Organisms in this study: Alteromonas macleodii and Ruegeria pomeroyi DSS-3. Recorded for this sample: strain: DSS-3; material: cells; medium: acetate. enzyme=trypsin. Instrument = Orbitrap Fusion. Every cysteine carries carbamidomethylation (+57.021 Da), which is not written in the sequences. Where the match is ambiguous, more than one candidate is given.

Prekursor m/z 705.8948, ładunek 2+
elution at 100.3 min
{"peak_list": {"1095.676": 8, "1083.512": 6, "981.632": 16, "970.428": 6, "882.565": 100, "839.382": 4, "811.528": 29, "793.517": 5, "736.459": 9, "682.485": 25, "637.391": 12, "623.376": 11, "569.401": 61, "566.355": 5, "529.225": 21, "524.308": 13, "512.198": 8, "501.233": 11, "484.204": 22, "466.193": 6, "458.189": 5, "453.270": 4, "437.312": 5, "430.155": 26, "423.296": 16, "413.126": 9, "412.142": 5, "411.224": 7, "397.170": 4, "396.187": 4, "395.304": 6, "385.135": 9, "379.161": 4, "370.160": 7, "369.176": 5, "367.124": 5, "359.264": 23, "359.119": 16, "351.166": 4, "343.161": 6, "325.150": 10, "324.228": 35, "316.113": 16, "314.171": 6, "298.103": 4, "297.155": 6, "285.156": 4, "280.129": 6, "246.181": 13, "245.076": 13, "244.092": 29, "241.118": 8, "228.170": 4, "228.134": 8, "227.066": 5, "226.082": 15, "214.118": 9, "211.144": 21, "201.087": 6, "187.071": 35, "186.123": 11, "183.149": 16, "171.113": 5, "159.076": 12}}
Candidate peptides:
- ADENVAELPILVK, very strong
Modifications: none
Precursor error: -1.1 ppm
Backbone bonds with an ion: 9 of 12
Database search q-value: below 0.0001
Protein: Translation initiation factor IF-2 (infB, Q5LWL4)
Protein's organism: Ruegeria pomeroyi
Precursor neutral mass: 1409.775 Da
Order not fixed by the main ion series: A1-D2, P9-I10, V12-K13
Assigned peaks: 246.181: y2; 359.264: y3; 569.401: y5; 682.485: y6; 811.528: y7; 882.565: y8; 981.632: y9; 1095.676: y10; 187.071: b2; 316.113: b3; 430.155: b4; 529.225: b5; 228.170: y2-H2O; 793.517: y7-H2O; 298.103: b3-H2O; 412.142: b4-H2O; 413.126: b4-NH3; 512.198: b5-NH3; 159.076: a2; 501.233: a5; 171.113: internal-VA; 183.149: internal-LP-CO; 186.123: internal-NV-CO; 201.087: internal-AE; 211.144: internal-LP; 214.118: internal-NV; 226.082: internal-EN-H2O; 227.066: internal-DE-H2O; 244.092: internal-EN; 245.076: internal-DE; 285.156: internal-NVA; 314.171: internal-AEL; 324.228: internal-LPI; 325.150: internal-ENV-H2O; 343.161: internal-ENV; 359.119: internal-DEN; 411.224: internal-AELP; 423.296: internal-PILV; 437.312: internal-LPIL; 453.270: internal-ELPI; 458.189: internal-DENV